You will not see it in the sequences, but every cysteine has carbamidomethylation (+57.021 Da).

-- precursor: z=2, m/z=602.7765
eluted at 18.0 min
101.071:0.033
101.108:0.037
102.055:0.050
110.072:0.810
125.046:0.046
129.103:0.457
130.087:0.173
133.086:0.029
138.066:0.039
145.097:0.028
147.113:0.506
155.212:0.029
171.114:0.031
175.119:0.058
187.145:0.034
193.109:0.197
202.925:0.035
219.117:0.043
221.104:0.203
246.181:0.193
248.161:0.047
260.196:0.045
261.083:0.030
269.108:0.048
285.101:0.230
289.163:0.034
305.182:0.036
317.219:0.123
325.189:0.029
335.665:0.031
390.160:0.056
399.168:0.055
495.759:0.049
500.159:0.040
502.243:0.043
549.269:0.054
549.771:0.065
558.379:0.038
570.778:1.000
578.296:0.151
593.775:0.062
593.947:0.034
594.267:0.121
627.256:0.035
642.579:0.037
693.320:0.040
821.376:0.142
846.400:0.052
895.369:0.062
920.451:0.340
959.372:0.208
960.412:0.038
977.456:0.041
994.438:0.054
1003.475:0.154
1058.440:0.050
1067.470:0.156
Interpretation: HM(ox)VQDCTAVK [confident, 99%]
Elemental formula: C48H81N15O17S2; Bonds covered: 7 of 9; From protein: Serine-rich coiled-coil domain-containing protein 2 (CCSER2, Q9H7U1); Protein's organism: Homo sapiens; Precursor neutral mass: 1203.538 Da
Ion assignments:
y1: 147.113
y2: 246.181
y3: 317.219
y5: 578.296
y6: 693.320
y7: 821.376
y8: 920.451
b2: 285.101
b5: 627.256
b8: 959.372
b9: 1058.440
y1-H2O: 129.103
y1-NH3: 130.087
b2-CH4SO: 221.104
b8-CH4SO: 895.369
b9-CH4SO: 994.438
precursor-CH4SO++: 570.778
precursor-H2O++: 593.775
precursor-NH3++: 594.267
int(AV): 171.114
imm. Q: 101.071
imm. K: 101.108
imm. H: 110.072

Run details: The sample was prepared from Homo sapiens. Sample details: strain: HEK293T; medium: DMEM with 10% fetal calf serum and 2 mM glutamine; method: Q Exactive, HCD, label-free. The digest was prepared with trypsin. Fragmentation = HCD.